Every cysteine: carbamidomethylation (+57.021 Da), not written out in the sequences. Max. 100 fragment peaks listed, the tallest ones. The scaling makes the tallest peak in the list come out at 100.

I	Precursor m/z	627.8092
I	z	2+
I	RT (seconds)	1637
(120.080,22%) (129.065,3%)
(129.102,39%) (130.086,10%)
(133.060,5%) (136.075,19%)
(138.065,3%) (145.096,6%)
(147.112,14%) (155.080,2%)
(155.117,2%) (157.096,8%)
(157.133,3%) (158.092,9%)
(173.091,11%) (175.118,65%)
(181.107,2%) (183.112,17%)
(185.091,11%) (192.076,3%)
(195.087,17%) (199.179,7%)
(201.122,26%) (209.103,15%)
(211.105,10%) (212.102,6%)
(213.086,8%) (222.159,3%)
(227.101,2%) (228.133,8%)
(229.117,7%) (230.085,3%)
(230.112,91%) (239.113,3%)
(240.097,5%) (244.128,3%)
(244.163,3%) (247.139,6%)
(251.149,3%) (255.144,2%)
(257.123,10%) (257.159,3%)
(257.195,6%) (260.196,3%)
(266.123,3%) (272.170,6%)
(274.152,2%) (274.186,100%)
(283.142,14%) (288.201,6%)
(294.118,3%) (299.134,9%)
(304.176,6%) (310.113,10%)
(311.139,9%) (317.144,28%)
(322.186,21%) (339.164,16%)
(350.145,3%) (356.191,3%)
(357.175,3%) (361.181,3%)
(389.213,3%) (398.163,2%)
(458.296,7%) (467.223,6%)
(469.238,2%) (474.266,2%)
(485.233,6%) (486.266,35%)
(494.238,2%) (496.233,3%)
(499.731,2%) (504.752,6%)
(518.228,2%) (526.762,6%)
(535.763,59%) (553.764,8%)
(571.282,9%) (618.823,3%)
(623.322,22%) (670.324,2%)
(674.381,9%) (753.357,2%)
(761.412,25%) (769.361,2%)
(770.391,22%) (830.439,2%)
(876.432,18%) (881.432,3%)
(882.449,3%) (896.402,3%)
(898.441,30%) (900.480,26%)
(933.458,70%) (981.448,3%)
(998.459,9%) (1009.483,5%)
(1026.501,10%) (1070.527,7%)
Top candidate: EVQQFHPDVR (near certain, 99%)
Chemical formula: C55H83N17O17
Calculated mass: 1253.6153 Da
Error: -9.1 ppm
Share of listed intensity explained: 35%
Cleavages seen: 8 of 9
From protein: Germinal-center associated nuclear protein (Mcm3ap, Q9WUU9)
Taxon: Mus musculus
Fragment annotation: imm F (120.080), y(1)-17 (158.092), y(1) (175.118), a(2) (201.122), b(2)-18 (211.105), b(2) (229.117), y(2)-17 (257.159), y(2) (274.186), b(3)-18 (339.164), HPD internal (350.145), VQQ internal (356.191), b(3) (357.175), y(3) (389.213), b(4)-18 (467.223), y(4)-17 (469.238), b(4) (485.233), y(4) (486.266), y(8)-18(2+) (504.752), y(5) (623.322), b(6) (769.361), y(6) (770.391), y(7) (898.441), y(8)-17 (1009.483), y(8) (1026.501)

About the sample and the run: The material is from Mus musculus. Lysis in urea/thiourea/SDS buffer, DTT reduction, IAM alkylation, trypsin digestion; high-pH reversed-phase fractionation into five fractions; Ultimate 3000 nanoLC with Q Exactive HF data-dependent MS/MS. The sample: material: male germ cells; fraction: fraction 1. Proteolysis was carried out with trypsin. Tandem mass spectra were obtained on Q Exactive HF by means of HCD fragmentation.